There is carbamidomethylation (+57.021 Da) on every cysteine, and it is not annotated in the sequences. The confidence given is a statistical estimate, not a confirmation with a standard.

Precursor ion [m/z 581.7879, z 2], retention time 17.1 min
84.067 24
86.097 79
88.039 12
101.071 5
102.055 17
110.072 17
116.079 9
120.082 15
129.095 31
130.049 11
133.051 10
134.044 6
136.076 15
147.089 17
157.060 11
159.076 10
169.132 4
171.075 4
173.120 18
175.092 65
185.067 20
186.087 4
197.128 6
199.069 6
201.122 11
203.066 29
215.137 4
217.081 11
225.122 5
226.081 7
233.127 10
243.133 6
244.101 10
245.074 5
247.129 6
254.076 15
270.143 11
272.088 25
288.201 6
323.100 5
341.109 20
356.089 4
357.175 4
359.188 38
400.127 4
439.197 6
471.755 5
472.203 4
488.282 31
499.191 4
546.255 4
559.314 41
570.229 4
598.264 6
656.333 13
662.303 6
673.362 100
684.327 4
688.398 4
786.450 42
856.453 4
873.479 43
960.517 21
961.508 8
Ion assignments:
y2 +IR	288.201
y4 +EA	488.282
y5 +A	559.314
y6 +N	673.362
y7 +L	786.450
y8 +S	873.479
y9 +S	960.517
b2 +DS	203.066
y6-NH3	656.333
y8-NH3	856.453
y9-H2O++	471.755
b3-H2O	272.088
b5-H2O	472.203
a1	88.039
int. NA	186.087
int. SL	201.122
immonium L/I	86.097
immonium E	102.055
Proposed peptide: DSSSLNAEAIR
Assignment confidence: almost certain
Runners-up: none
PTMs: none
Elemental formula: C46H79N15O20
Backbone bonds with an ion: 7 of 10
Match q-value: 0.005
From protein: Spectrin beta chain, non-erythrocytic 1 (Sptbn1, Q62261)
Residues: 1554-1564
Protein's organism: Mus musculus
Observed mass: 1161.561 Da

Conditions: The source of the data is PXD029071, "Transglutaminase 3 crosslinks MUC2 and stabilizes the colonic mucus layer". The origin of the sample is Mus musculus. Sample conditions: strain: C57BL/6N; material: colonic mucus, MUC2 gel band; genotype: wild type. Enzymatic digestion was performed using trypsin. Acquisition was done on Q Exactive HF.